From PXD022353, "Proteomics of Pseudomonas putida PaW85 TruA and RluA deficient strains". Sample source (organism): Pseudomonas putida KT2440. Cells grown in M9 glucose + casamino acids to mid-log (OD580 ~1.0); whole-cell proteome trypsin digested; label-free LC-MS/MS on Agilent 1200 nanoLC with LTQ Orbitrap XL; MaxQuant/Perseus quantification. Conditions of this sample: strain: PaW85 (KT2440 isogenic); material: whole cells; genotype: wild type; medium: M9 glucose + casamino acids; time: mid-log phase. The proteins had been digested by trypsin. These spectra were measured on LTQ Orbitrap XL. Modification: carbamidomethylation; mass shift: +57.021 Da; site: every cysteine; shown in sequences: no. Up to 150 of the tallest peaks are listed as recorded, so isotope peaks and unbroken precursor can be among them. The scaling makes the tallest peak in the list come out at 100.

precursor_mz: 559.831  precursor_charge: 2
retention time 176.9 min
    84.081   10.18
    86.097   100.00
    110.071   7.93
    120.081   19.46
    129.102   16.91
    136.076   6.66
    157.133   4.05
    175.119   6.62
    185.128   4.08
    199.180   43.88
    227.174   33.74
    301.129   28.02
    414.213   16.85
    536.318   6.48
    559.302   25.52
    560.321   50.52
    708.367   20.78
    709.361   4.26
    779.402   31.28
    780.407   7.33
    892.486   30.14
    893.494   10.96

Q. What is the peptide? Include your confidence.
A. LLIAGDTLFR, 99%

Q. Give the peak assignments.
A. 175.12 [y(1)]; 536.32 [y(4)]; 708.37 [y(6)]; 779.40 [y(7)]; 892.49 [y(8)]; 227.17 [b(2)]; 199.18 [a(2)]; 157.13 [internal IA-CO]; 185.13 [internal IA]; 86.10 [imm L/I]; 120.08 [imm F]; 780.41 [y(7) iso1]; 893.49 [y(8) iso1]